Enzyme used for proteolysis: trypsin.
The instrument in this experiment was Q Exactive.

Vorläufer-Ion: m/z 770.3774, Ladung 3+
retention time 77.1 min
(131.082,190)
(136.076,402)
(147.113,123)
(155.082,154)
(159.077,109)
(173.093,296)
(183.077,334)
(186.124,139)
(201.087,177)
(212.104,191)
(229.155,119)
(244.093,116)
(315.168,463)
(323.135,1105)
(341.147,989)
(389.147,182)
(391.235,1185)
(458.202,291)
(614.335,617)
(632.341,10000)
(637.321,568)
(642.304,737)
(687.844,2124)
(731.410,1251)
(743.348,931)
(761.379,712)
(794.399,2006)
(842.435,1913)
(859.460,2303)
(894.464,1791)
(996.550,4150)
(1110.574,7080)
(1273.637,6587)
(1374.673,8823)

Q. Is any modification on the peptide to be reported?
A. None to report.

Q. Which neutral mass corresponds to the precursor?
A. The calculation (m/z − 1.00728) × 3 returns 2308.110 Da.

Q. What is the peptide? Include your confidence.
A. EAGTYSLNVTYGGHQVPGSPFK [0.99]

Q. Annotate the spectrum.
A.
internal GT-CO 131.08
Imm-Y 136.08
y1 147.11
internal PG 155.08
internal GT 159.08
a2 173.09
b2-H2O 183.08
b2 201.09
internal SLN 315.17
b4-H2O 341.15
y3 391.24
y6-H2O 614.34
y6 632.34
y12 2+ 637.32
y13 2+ 687.84
y7 731.41
y15 2+ 794.40
y8-NH3 842.44
y8 859.46
y17 2+ 894.46
y11 1110.57
y12 1273.64
y13 1374.67

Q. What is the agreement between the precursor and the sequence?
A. The calculated m/z is 770.3781, so the error is -0.9 ppm.